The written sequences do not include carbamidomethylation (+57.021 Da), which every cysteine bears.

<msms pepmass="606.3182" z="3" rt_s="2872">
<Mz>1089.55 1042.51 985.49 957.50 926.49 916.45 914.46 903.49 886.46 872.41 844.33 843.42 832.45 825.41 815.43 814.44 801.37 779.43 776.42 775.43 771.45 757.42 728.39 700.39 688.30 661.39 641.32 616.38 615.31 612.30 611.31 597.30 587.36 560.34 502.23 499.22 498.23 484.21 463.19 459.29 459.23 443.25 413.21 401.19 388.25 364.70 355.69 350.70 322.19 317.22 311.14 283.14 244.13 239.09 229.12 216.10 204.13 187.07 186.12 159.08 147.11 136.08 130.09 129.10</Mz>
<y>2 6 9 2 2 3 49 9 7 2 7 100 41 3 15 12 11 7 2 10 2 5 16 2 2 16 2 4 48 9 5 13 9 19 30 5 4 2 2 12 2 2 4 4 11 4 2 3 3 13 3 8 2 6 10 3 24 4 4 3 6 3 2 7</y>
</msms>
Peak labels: 147.11: y1, 204.13: y2, 317.22: y3, 388.25: y4, 459.29: y5, 560.34: y6, 661.39: y7, 775.43: y8, 832.45: y9, 903.49: y10, 1089.55: y12, 502.23: b4, 615.31: b5, 728.39: b6, 364.70: b6^2+, 843.42: b7, 914.46: b8, 985.49: b9, 1042.51: b10, 129.10: y1-H2O, 130.09: y1-NH3, 186.12: y2-H2O, 322.19: y7-H2O^2+, 757.42: y8-H2O, 814.44: y9-H2O, 815.43: y9-NH3, 886.46: y10-NH3, 443.25: y10-H2O^2+, 957.50: y11-NH3, 484.21: b4-H2O, 597.30: b5-H2O, 355.69: b6-H2O^2+, 825.41: b7-H2O, 413.21: b7-H2O^2+, 159.08: internal DA-CO, 187.07: internal DA, 216.10: internal NT, 229.12: internal DI, 244.13: internal TAA
Plausible peptides: {"ERTDILDAAGNTTAAIGK": "99%"}
Elemental formula: C75H129N23O29
Calculated monoisotopic mass: 1815.9327 Da
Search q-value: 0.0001
Organism: Plasmodium falciparum
Residues the ladder does not order: E1-D4

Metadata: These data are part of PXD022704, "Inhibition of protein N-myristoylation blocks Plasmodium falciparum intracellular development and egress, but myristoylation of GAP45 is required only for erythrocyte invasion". Source species: Plasmodium falciparum 3D7. The sample: strain: 3D7; material: schizont-stage parasites (saponin-lysed infected erythrocytes); treatment: vehicle (DMSO); time: 11 hours labelling, 34 to 45 hours post-invasion; medium: RPMI 1640 with Albumax II; extract: YnMyr-labelled proteins, neutravidin enriched. Proteins were proteolysed with trypsin. Run on Q Exactive.